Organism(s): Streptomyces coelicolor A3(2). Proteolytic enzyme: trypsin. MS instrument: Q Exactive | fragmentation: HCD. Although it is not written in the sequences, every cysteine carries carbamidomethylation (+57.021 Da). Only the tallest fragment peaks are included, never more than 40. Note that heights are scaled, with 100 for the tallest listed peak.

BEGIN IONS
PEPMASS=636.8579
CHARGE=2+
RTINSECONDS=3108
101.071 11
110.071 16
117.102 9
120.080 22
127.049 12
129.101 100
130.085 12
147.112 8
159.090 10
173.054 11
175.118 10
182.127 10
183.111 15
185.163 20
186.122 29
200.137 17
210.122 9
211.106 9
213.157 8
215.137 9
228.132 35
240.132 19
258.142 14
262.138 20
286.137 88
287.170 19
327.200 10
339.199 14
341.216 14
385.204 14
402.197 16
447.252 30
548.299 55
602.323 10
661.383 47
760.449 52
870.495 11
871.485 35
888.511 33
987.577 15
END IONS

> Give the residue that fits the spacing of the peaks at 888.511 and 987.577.
With a residue mass of 99.068, valine (V) matches the gap of 99.066.

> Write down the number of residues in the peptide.
Number of residues: 12.

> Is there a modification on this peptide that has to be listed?
No, none to report.

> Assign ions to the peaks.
{"y1 +K": 147.112, "y2 +D": 262.138, "y4 +GK": 447.252, "y5 +T": 548.299, "y6 +I": 661.383, "y7 +V": 760.449, "y8 +Q": 888.511, "y9 +V": 987.577, "b2 +GD": 173.054, "b3 +L": 286.137, "b4 +V": 385.204, "y1-H2O": 129.101, "y1-NH3": 130.085, "y8-H2O": 870.495, "y8-NH3": 871.485, "a3": 258.142, "int(LV-CO)": 185.163, "int(GK)": 186.122, "int(VQ-CO)": 200.137, "int(LV)": 213.157, "int(IT)": 215.137, "int(VQ)": 228.132, "int(TGK)": 287.170, "int(VQV)": 327.200, "int(LVQ)": 341.216, "int(TGKD)": 402.197, "immonium Q": 101.071}

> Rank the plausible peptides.
GDLVQVITGKDK
Estimated confidence: 0.99

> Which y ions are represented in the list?
y1, y2, y4, y5, y6, y7, y8 and y9.

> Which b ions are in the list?
b2, b3 and b4.